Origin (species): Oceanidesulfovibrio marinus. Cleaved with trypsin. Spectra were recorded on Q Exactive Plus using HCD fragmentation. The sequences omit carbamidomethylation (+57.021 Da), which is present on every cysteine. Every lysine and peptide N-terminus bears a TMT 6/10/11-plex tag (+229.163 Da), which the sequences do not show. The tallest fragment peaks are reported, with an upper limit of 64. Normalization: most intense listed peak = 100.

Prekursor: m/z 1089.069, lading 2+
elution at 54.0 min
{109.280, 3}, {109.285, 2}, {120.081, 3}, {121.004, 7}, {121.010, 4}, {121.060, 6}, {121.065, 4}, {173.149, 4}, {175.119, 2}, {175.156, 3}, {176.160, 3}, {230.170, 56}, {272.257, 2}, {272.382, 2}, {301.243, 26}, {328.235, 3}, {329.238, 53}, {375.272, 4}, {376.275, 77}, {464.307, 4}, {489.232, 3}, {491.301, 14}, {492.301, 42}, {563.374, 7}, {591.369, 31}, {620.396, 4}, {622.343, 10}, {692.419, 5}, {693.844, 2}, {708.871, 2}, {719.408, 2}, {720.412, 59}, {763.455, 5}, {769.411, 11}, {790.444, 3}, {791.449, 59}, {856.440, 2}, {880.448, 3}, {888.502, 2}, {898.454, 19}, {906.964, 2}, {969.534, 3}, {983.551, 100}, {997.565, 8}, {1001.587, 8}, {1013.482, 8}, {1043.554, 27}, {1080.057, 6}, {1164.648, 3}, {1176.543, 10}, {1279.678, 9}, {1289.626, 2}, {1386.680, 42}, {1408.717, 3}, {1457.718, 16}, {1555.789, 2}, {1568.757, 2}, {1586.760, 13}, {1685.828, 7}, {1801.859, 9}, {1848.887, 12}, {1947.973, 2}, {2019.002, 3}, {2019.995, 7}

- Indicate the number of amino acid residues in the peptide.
  A total of 14 residues.

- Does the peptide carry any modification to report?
  No.

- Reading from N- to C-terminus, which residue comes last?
  Lysine, i.e. K.

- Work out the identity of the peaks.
  376.28: y(1)
791.45: b(5)
720.41: b(4)
230.17: tag ion
329.24: b(1)
492.30: b(2)
1386.68: y(9)
591.37: b(3)
301.24: a(1)
898.45: y(5)
1457.72: y(10)
491.30: y(2)
1586.76: y(11)
1848.89: y(13)
769.41: y(4)
1176.54: y(7)
622.34: y(3)
1279.68: b(9)
1801.86: b(13)
1001.59: b(7)
1013.48: y(6)
1685.83: y(12)
563.37: a(3)
1080.06: precursor-H2O 2+
692.42: a(4)
763.46: a(5)
464.31: a(2)
1408.72: b(10)
880.45: y(5)-H2O
489.23: internal PIYD
1164.65: b(8)
120.08: immonium F
888.50: b(6)
1568.76: y(11)-H2O
1555.79: b(11)
693.84: y(9) 2+
1289.63: y(8)

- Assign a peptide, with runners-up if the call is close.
  VYVEAPIYDEFMDK, confident

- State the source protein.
  Aldehyde dehydrogenase (aldA, A0ABX6NFV9), residues 288 to 301; number of other genes with the same peptide: 1.

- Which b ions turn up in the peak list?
  b1, b2, b3, b4, b5, b6, b7, b8, b9, b10, b11 and b13.

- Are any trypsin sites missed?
  No.

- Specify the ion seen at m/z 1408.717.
  m/z 1408.717 is identified as b(10), representing the first 10 residues (VYVEAPIYDE), charge 1+.